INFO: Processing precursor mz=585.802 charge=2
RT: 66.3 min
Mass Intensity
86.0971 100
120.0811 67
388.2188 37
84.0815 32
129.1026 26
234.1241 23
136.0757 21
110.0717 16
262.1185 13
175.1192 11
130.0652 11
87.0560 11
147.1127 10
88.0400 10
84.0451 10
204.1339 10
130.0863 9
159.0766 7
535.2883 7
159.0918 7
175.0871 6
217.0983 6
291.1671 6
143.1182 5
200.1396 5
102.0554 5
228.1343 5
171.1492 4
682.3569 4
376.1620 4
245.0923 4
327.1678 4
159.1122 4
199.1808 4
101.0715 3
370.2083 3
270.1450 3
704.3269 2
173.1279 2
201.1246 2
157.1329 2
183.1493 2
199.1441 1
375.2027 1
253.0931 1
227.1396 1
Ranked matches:
- NFNIFFPSGK, 99%
Elemental formula: C57H79N13O14
Bond coverage: 8 of 9
Labelled peaks: Imm-K-NH3 (84.0815), Imm-L/I (86.0971), a1+ (87.0560), Imm-F (120.0811), y1-H2O+ (129.1026), y1-NH3+ (130.0863), y1+ (147.1127), internal NI-CO (200.1396), y2+ (204.1339), internal NI (228.1343), a2+ (234.1241), b2-NH3+ (245.0923), b2+ (262.1185), y3+ (291.1671), y4-H2O+ (370.2083), internal FNI (375.2027), b3+ (376.1620), y4+ (388.2188), y5+ (535.2883), y6+ (682.3569)

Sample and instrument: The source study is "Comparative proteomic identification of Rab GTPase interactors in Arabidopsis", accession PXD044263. This sample is of Arabidopsis thaliana origin. Conditions of this sample: strain: Col-0; material: roots; treatment: naphthyl acetic acid; dose: 5 µM; time: 3 days after treatment (17 days growth); medium: 0.3x Murashige and Skoog, 1% sucrose, liquid; extract: anti-GFP co-immunoprecipitation of crosslinked microsomes. Protease used: trypsin. Instrument used: Q Exactive.